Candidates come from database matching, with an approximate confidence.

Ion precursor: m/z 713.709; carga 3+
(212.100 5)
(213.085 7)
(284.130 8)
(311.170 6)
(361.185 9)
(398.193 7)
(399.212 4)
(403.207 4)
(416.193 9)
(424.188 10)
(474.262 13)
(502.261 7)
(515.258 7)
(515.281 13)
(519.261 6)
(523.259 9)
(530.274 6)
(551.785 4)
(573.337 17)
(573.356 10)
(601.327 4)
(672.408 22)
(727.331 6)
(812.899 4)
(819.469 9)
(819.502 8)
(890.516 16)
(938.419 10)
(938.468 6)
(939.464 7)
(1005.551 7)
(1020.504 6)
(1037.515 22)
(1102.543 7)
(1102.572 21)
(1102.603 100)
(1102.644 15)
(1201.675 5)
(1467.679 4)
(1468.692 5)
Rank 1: WTQVPDPNVPDAFVVIADR, 90%
Modifications: none
Formula: C98H147N25O29
Cleavages seen: 12 of 18
Neutral mass: 2138.105 Da
Order not fixed by the main ion series: W1-Q3, P5-D6, P7-N8, A17-R19
Fragment ions: int. PD at 213.085 | int. PNV at 311.170 | y3 at 361.185 | b3 at 416.193 | y4 at 474.262 | b4 at 515.258 | y5 at 573.337 | y11++ at 601.327 | y6 at 672.408 | b6 at 727.331 | y7 at 819.469 | y8 at 890.516 | b8 at 938.419 | y9 at 1005.551 | b9 at 1037.515 | y10 at 1102.603 | y11 at 1201.675 | b13 at 1467.679 | b13 13C at 1468.692

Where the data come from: Sample details: organism: Mycobacterium bovis BCG; medium: Sauton medium; extract: SDS-PAGE gel band, in-gel trypsin digest. Protease for the digest: trypsin. Note that the instrument was TripleTOF 5600.